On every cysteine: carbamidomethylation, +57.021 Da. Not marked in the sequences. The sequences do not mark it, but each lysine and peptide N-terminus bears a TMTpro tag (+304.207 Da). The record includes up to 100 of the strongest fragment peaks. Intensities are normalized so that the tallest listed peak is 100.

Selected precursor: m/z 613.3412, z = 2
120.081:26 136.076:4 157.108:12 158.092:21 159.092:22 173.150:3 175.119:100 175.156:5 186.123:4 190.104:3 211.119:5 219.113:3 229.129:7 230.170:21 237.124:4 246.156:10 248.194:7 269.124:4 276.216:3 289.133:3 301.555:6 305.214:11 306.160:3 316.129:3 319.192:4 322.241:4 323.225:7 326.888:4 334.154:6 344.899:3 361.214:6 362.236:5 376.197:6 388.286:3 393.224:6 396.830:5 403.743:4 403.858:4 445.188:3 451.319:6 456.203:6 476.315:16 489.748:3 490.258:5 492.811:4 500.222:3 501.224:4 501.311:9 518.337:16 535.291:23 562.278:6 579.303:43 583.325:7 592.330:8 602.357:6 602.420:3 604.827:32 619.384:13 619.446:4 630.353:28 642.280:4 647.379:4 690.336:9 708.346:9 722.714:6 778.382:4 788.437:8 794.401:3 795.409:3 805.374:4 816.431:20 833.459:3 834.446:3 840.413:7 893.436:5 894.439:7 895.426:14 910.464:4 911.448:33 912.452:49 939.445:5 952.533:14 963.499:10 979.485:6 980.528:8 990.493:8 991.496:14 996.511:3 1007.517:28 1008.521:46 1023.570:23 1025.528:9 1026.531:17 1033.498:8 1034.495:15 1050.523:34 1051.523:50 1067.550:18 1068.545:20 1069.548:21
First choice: GREWFAR
Posterior probability: 0.99
Could also be: n/a
Modified residues: only the fixed ones; Elemental formula: C50[13C]7H85N15[15N]2O13; Bond coverage: 6 of 6; From protein: SBF1/SBF2 domain-containing protein (6430548M08Rikl, A6IZL7); Residues: 132-138; Measured neutral mass: 1224.668 Da; Residues the ladder does not order: none
Assigned peaks: 120.08 is immonium F; 157.11 is y1-18; 158.09 is y1-17; 159.09 is immonium W; 175.12 is y1; 229.13 is y2-17; 246.16 is y2; 305.21 is intact tag; 362.24 is b1; 376.20 is y3-17; 393.22 is y3; 501.31 is b2-17; 518.34 is b2; 562.28 is y4-17; 579.30 is y4; 604.83 is p-17(2+); 619.38 is a3; 630.35 is b3-17; 647.38 is b3; 690.34 is y5-18; 708.35 is y5; 816.43 is b4-17; 833.46 is b4; 952.53 is a5; 963.50 is b5-17; 980.53 is b5

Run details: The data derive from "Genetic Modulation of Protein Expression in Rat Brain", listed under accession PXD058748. Taxon: Rattus norvegicus. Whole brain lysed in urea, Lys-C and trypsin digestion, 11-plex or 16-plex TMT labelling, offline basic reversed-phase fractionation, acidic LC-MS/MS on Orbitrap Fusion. Recorded for this sample: material: whole brain. The sample was digested using trypsin. Acquisition details: instrument Orbitrap Fusion, fragmentation HCD.